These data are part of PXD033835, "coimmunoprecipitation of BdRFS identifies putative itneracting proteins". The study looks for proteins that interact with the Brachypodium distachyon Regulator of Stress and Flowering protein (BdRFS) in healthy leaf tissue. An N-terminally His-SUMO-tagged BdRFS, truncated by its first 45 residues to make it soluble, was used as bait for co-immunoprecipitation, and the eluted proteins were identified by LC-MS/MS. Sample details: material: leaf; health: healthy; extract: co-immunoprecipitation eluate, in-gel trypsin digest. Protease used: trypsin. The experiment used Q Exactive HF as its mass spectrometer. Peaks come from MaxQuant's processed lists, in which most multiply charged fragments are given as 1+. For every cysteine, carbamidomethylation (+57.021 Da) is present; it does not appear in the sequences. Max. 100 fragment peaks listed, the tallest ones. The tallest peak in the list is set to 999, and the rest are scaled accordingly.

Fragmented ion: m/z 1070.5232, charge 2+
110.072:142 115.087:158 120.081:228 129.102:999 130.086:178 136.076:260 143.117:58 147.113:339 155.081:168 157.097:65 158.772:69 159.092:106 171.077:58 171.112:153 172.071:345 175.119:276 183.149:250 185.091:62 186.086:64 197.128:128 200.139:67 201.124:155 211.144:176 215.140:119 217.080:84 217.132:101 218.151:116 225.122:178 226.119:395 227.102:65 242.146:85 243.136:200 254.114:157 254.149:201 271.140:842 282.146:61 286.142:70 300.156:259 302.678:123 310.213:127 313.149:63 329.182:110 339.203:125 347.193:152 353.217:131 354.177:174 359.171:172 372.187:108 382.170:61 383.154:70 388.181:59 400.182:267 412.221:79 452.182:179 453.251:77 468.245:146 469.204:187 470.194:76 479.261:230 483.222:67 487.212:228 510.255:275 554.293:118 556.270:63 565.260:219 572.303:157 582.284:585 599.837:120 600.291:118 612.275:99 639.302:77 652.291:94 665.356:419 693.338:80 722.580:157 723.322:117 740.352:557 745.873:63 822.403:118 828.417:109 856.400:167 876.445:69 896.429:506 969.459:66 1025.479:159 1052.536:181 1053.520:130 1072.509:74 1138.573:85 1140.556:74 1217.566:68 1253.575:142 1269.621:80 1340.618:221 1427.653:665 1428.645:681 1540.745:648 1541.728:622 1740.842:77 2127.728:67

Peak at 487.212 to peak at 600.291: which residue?
Gap 113.079: leucine or isoleucine (L/I), residue mass 113.084.

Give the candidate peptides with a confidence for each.
NGVESIISSDLEGVTEYEAK [near certain, 99%]

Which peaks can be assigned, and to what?
y1-H2O at 129.102, y1-NH3 at 130.086, immonium Y at 136.076, y1 at 147.113, internal GV at 157.097, b2 at 172.071, y2-H2O at 200.139, y2-NH3 at 201.124, internal LE-CO at 215.140, internal ES at 217.080, y2 at 218.151, internal LE-H2O at 225.122, internal LE at 243.136, b3-NH3 at 254.114, b3 at 271.140, internal LEG-H2O at 282.146, internal GVE at 286.142, internal LEG at 300.156, y3-H2O at 329.182, y3 at 347.193, a4 at 372.187, b4-H2O at 382.170, b4-NH3 at 383.154, b4 at 400.182, b5-H2O at 469.204, b5-NH3 at 470.194, b5 at 487.212, y4 at 510.255, a6 at 572.303, b6-H2O at 582.284, b6 at 600.291, y5 at 639.302, y6-NH3 at 723.322, y6 at 740.352, y7-NH3 at 822.403, y8 at 896.429, y9 at 1025.479, y10 at 1138.573, y11 at 1253.575, y12 at 1340.618, y13 at 1427.653, y13 13C at 1428.645, y14 at 1540.745, y16 at 1740.842

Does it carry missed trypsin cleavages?
It has none.